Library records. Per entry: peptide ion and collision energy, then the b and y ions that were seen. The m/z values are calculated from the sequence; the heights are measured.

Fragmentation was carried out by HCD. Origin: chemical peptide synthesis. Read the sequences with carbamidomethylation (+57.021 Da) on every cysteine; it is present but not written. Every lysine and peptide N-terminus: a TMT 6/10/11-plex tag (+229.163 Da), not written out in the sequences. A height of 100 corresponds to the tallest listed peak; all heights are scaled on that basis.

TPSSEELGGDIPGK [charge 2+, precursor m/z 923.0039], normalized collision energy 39
331.218	42 (b1)
376.276	17 (y1)
433.297	6 (y2)
515.303	5 (b3)
530.350	100 (y3)
602.335	3 (b4)
643.434	30 (y4)
731.377	7 (b5)
758.461	2 (y5)
815.482	4 (y6)
860.420	13 (b6)
872.504	8 (y7)
973.504	4 (b7)
1030.525	2 (b8)
1087.547	1 (b9)
1114.631	2 (y9)
1202.574	19 (b10)
1315.658	3 (b11)
1514.790	3 (y13)

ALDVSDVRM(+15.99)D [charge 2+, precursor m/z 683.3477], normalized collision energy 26
281.080	4 (y2)
301.207	7 (b1)
414.291	6 (b2)
437.181	1 (y3)
529.318	34 (b3)
536.250	95 (y4)
543.311	14 (b8++)
616.829	12 (b9++)
628.387	4 (b4)
715.419	2 (b5)
738.309	2 (y6)
830.446	100 (b6)
837.377	13 (y7)
929.514	3 (b7)
952.404	2 (y8)
1065.488	3 (y9)

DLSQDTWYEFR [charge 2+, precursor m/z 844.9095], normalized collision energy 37
175.119	59 (y1)
322.187	99 (y2)
345.197	100 (b1)
451.230	8 (y3)
458.281	32 (b2)
545.313	25 (b3)
614.293	11 (y4)
673.372	18 (b4)
788.399	94 (b5)
800.373	14 (y5)
889.446	58 (b6)
901.420	91 (y6)
1016.447	12 (y7)
1075.526	23 (b7)
1144.506	6 (y8)
1231.538	19 (y9)
1238.589	8 (b8)
1344.622	36 (y10)
1367.632	9 (b9)
1514.700	7 (b10)

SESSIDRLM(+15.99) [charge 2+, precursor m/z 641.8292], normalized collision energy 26
166.053	21 (y1)
279.137	14 (y2)
317.202	7 (b1)
435.238	64 (y3)
446.245	21 (b2)
502.764	64 (b7++)
559.306	71 (b8++)
620.309	29 (b4)
733.393	21 (b5)
837.413	21 (y7)
848.420	100 (b6)

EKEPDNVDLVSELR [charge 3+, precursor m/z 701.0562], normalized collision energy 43
175.119	88 (y1)
288.203	100 (y2)
358.739	12 (b2++)
359.213	30 (b1)
417.246	5 (y3)
423.260	42 (b3++)
471.787	5 (b4++)
504.278	14 (y4)
529.300	78 (b5++)
586.322	44 (b6++)
603.346	10 (y5)
635.856	8 (b7++)
693.369	89 (b8++)
716.430	50 (y6)
749.911	10 (b9++)
799.445	2 (b10++)
831.457	13 (y7)
845.513	5 (b3)
871.978	2 (y13++)
930.525	4 (y8)
964.025	1 (b13++)
1044.568	18 (y9)
1159.595	2 (y10)
1171.636	1 (b6)
1256.648	10 (y11)
1385.691	2 (y12)

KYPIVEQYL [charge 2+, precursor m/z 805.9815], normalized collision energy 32
132.102	4 (y1)
295.165	12 (y2)
423.224	1 (y3)
480.818	58 (b4++)
530.352	45 (b5++)
587.428	19 (b1)
594.873	78 (b6++)
658.903	100 (b7++)
740.434	15 (b8++)
750.491	16 (b2)
847.544	1 (b3)
861.472	1 (y7)
960.628	11 (b4)
1059.697	9 (b5)
1188.739	11 (b6)
1316.798	4 (b7)

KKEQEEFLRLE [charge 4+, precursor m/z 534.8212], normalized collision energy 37
148.060	25 (y1)
261.145	15 (y2)
294.218	10 (b1++)
315.567	10 (b2+++)
358.581	50 (b3+++)
401.267	25 (b4+++)
417.246	10 (y3)
444.281	50 (b5+++)
487.296	100 (b6+++)
536.318	85 (b7+++)
537.368	5 (b3++)
574.013	45 (b8+++)
601.397	5 (b4++)
665.919	10 (b5++)
677.398	35 (y5)
730.440	25 (b6++)
775.425	10 (y10++)
803.974	20 (b7++)
806.441	25 (y6)
935.483	10 (y7)
1063.542	10 (y8)